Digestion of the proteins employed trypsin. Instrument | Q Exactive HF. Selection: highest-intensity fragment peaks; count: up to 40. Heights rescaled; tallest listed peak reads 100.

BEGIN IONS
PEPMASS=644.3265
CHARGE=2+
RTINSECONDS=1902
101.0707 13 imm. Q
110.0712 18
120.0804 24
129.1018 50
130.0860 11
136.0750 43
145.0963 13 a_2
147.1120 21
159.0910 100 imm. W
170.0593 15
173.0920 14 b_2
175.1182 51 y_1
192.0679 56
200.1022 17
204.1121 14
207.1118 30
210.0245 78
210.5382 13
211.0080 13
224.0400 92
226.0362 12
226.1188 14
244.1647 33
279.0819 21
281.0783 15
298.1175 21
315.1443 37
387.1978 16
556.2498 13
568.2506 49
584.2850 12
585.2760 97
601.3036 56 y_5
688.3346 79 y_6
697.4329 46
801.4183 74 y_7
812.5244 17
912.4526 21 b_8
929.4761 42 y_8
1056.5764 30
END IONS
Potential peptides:
#1 TAWQLSPQSNR, 0.99
PTMs: none
Chemical formula: C55H86N18O18
Calculated monoisotopic mass: 1286.6367 Da
Error: +1.3 ppm
Matched intensity: 33%
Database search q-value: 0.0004
Order not shown by the fragments: T1-A2, P7-Q8, S9-N10